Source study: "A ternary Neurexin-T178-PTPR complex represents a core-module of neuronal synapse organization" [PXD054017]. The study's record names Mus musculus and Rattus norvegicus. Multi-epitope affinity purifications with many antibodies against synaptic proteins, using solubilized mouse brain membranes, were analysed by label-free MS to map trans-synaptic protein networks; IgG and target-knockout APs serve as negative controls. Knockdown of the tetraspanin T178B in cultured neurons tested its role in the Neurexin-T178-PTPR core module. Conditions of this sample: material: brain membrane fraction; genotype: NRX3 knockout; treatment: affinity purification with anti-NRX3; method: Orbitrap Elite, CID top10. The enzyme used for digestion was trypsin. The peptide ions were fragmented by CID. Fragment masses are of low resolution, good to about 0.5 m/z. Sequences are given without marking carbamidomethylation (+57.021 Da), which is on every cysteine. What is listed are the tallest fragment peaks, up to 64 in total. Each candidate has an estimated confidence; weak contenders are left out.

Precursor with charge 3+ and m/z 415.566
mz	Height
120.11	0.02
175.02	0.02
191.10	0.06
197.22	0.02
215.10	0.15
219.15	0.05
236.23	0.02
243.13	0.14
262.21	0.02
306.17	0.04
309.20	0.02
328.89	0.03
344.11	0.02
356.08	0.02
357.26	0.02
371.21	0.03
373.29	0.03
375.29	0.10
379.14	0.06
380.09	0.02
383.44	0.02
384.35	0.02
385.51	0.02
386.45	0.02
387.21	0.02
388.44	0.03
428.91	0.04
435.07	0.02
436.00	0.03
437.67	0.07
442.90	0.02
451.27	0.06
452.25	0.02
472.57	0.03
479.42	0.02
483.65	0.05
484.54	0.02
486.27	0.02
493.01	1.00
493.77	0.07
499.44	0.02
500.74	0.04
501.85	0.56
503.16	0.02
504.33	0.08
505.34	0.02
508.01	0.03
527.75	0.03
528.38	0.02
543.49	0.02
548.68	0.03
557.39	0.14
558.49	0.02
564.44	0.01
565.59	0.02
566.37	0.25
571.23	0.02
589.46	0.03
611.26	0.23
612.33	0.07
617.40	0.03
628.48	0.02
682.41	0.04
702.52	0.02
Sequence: LEQEKLELSR
Probability: 99%
Also possible: nothing close
Modifications: none
Theoretical neutral mass: 1243.6772 Da
Matched intensity: 44%
Backbone bonds with an ion: 8 of 9
Neutral mass: 1243.676 Da
Residues whose order the peaks leave open: Q3-E4
Fragment assignments:
y1 +R	175.02
y2 +S	262.21
y3 +L	375.29
y4 +E	504.33
y5 +L	617.40
y6 2+ +K	373.29
y8 2+ +QE	501.85
y9 2+ +E	566.37
b2 +LE	243.13
y3-H2O	357.26
y9-H2O 2+	557.39
b5-NH3	611.26
a2	215.10
y4 isotope	505.34
b5-NH3 isotope	612.33